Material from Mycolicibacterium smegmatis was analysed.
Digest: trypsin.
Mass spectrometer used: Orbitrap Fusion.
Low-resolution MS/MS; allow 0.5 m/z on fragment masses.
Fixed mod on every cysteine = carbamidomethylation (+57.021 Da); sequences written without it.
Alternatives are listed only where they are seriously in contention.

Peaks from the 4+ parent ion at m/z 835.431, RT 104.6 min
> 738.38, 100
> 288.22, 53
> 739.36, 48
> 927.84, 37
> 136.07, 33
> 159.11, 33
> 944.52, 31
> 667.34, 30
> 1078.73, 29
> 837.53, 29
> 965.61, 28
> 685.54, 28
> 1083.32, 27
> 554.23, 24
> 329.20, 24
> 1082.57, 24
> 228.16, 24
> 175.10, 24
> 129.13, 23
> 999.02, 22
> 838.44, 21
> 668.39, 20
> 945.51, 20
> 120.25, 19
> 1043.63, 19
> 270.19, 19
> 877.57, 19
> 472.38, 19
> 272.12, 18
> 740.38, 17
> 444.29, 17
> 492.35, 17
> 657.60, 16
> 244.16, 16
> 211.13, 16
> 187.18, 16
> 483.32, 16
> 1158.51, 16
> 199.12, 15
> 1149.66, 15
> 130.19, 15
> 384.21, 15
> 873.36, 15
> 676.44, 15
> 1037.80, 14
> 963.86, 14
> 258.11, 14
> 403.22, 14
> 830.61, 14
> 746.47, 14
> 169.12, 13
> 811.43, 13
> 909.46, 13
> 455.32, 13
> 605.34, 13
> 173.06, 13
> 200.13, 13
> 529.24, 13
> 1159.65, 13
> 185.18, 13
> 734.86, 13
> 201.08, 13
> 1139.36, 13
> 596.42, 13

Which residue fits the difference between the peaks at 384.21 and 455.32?
The spacing of 71.11 matches alanine (A), whose residue mass is 71.04.

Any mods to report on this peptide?
None.

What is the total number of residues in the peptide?
Residues: 34.

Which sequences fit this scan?
APGASAVIYGGVDATGVVFDGVDAALQVPHTDIR (confidence 0.99)

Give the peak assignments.
120.25 = Imm-F; 136.07 = Imm-Y; 169.12 = b2; 175.10 = y1; 270.19 = y2-H2O; 288.22 = y2; 384.21 = b5; 403.22 = y3; 455.32 = b6; 483.32 = y8^2+; 554.23 = b7; 667.34 = b8; 738.38 = y6; 739.36 = y6 isotope; 746.47 = y14^2+; 830.61 = b9; 837.53 = y7; 877.57 = y16^2+; 944.52 = b11; 945.51 = b11 isotope; 965.61 = y8; 1043.63 = b12; 1078.73 = y9; 1149.66 = y10; 1158.51 = b13; 1159.65 = b13 isotope

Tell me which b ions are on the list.
b2, b5, b6, b7, b8, b9, b11, b12 and b13.